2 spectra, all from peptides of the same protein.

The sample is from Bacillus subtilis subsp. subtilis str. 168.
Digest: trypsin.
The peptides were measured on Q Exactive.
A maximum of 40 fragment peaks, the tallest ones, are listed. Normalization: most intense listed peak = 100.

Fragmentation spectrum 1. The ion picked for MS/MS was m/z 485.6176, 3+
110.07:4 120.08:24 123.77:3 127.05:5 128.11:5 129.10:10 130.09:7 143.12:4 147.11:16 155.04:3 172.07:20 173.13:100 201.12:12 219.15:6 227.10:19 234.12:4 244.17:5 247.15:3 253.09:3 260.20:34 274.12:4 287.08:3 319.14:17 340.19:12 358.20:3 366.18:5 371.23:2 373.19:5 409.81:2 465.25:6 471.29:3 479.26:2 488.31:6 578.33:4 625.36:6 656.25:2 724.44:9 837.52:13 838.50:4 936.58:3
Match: SLGNFVLVHDIIK (prob. 99%)
Fragment matches:
110.07 4 H immonium
120.08 24 F immonium
123.77 3 n/a
127.05 5 n/a
128.11 5 n/a
129.10 10 y1-H2O+
130.09 7 y1-NH3+
143.12 4 n/a
147.11 16 y1+
155.04 3 n/a
172.07 20 int(GN)
173.13 100 a2+
201.12 12 b2+
219.15 6 int(FV-CO)
227.10 19 n/a
234.12 4 n/a
244.17 5 n/a
247.15 3 int(FV)
253.09 3 int(HD)
260.20 34 y2+
274.12 4 n/a
287.08 3 n/a
319.14 17 int(GNF)
340.19 12 n/a
358.20 3 n/a
366.18 5 int(HDI)
371.23 2 n/a
373.19 5 n/a
409.81 2 n/a
465.25 6 int(LVHD)
471.29 3 n/a
479.26 2 int(HDII)
488.31 6 y4+
578.33 4 n/a
625.36 6 y5+
656.25 2 n/a
724.44 9 y6+
837.52 13 y7+
838.50 4 n/a
936.58 3 y8+

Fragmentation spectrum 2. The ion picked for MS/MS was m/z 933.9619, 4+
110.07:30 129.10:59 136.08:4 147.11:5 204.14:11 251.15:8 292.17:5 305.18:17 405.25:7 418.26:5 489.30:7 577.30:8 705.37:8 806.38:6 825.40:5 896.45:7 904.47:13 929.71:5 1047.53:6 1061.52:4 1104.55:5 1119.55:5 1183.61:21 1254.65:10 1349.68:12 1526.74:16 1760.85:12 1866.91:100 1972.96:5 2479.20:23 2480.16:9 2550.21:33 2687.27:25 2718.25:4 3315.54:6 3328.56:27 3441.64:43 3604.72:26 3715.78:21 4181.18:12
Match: KYLGDQIDIHAGGQDLTFPHHENEIAQSEALTGK (prob. 99%)
Fragment matches:
110.07 30 H immonium
129.10 59 y1-H2O+
136.08 4 Y immonium
147.11 5 y1+
204.14 11 y2+
251.15 8 int(IH)
292.17 5 b2+
305.18 17 y3+
405.25 7 b3+
418.26 5 y4+
489.30 7 y5+
577.30 8 b5+
705.37 8 b6+
806.38 6 b15++
825.40 5 n/a
896.45 7 y25+++
904.47 13 y9+
929.71 5 precursor-NH3++++
1047.53 6 n/a
1061.52 4 y19++
1104.55 5 n/a
1119.55 5 n/a
1183.61 21 b10+
1254.65 10 b11+
1349.68 12 n/a
1526.74 16 y14+
1760.85 12 y16+
1866.91 100 precursor++
1972.96 5 b18+
2479.20 23 y23+
2480.16 9 n/a
2550.21 33 y24+
2687.27 25 y25+
2718.25 4 n/a
3315.54 6 b30+
3328.56 27 y31+
3441.64 43 y32+
3604.72 26 y33+
3715.78 21 n/a
4181.18 12 n/a

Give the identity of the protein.
Cysteine--tRNA ligase (cysS, Q06752).

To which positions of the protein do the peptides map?
KYLGDQIDIHAGGQDLTFPHHENEIAQSEALTGK (215-248), SLGNFVLVHDIIK (270-282).

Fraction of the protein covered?
Coverage 10% (47/466 residues).